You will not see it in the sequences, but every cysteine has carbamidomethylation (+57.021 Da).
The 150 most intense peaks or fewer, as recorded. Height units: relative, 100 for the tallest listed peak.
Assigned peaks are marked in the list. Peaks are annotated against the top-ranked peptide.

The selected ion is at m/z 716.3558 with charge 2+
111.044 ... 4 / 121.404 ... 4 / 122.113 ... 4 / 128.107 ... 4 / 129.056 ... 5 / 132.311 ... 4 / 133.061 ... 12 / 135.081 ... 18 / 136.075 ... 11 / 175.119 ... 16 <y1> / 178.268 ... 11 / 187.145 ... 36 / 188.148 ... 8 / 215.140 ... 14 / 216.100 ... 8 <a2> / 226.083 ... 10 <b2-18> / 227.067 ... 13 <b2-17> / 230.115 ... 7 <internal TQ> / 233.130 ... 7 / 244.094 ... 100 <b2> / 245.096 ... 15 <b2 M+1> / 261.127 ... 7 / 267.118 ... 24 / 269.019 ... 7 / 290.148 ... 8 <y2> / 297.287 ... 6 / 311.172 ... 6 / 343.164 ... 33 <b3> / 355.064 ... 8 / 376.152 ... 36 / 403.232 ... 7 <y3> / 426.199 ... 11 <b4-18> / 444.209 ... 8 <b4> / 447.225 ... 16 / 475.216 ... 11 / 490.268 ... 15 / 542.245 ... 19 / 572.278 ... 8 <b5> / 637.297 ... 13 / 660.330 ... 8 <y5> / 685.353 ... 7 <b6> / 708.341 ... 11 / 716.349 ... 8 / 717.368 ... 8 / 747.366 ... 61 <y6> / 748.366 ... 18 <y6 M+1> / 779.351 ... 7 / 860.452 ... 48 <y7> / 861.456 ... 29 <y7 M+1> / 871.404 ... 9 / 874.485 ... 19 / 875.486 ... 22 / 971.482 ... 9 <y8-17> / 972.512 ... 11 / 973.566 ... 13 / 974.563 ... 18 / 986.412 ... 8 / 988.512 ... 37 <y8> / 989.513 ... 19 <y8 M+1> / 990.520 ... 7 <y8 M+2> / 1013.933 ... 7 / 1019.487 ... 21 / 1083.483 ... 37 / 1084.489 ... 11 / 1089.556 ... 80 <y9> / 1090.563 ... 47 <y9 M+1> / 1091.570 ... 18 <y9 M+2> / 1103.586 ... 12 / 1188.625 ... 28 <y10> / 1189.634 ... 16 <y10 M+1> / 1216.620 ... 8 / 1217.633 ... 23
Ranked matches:
1. DQVTQLSQELDR - firm, 99%
Mods: none; Elemental formula: C58H98N18O24; Calculated monoisotopic mass: 1430.7001 Da; Error: -2.2 ppm; Bonds covered: 9 of 11; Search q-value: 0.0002; Protein match: Progesterone-induced-blocking factor 1 (PIBF1, Q8WXW3); Location: 603-614; Species: Homo sapiens; Residues whose order the peaks leave open: D1-Q2, Q8-E9

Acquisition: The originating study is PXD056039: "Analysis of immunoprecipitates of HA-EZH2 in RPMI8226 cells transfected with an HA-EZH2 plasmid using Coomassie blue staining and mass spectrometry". Source organism: Homo sapiens. Digestion of the proteins employed trypsin. Recorded with HCD fragmentation (instrument: LTQ Orbitrap).